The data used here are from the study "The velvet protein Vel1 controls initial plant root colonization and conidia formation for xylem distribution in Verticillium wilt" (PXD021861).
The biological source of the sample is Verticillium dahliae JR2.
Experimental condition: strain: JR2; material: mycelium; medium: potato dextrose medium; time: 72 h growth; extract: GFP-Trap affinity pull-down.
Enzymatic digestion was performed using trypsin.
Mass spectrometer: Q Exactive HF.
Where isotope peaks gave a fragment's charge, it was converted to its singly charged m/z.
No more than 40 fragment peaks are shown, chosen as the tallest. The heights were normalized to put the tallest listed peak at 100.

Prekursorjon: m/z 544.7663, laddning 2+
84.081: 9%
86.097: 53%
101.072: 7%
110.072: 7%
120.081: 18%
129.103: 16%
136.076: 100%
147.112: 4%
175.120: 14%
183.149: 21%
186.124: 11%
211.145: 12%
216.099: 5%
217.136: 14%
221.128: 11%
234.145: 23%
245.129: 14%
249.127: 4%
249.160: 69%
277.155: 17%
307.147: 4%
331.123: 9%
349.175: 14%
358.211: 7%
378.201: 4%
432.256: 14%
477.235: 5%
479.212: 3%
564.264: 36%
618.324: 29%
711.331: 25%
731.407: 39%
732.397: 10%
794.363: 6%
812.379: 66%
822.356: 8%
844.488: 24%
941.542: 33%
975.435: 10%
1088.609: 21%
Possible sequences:
  LYTFSQDSK, firm
PTMs: none | Elemental formula: C49H73N11O17 | Calculated mass: 1087.5186 Da | Error: -0.5 ppm | Explained intensity: 63% | Bonds covered: 8 of 8 | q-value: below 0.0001 | Observed mass: 1087.518 Da
Ion assignments:
immonium K-NH3: 84.081
immonium L/I: 86.097
immonium Q: 101.072
immonium F: 120.081
y1-H2O+: 129.103
immonium Y: 136.076
y1+: 147.112
int(SQ): 216.099
y2+: 234.145
a2+: 249.160
b2+: 277.155
int(SQD): 331.123
y3+: 349.175
b3+: 378.201
y4+: 477.235
y8-H2O++: 479.212
y5+: 564.264
y6+: 711.331
y7-H2O+: 794.363
y7+: 812.379
y8+: 975.435